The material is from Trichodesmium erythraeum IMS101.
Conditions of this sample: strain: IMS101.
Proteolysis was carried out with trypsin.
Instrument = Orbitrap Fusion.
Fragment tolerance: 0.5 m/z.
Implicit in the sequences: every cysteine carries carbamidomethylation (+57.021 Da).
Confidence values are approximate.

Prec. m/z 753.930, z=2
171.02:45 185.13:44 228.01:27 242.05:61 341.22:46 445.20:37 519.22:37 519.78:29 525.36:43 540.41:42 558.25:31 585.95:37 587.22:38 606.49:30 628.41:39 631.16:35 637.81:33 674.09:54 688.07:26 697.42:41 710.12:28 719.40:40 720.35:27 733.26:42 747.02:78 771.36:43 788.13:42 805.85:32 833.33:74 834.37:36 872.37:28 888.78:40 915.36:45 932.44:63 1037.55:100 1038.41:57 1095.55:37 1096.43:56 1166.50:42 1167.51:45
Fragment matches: 1037.55 y10 | 242.05 b3 | 1038.41 y10 13C | 171.02 b2 | 525.36 y5 | 540.41 b11^2 | 519.22 y10^2 | 710.12 y7
Putative peptide: GLAIDPETGKPIPAK
Probability correct: 90%
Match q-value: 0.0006; Organism: Trichodesmium erythraeum; Observed mass: 1505.845 Da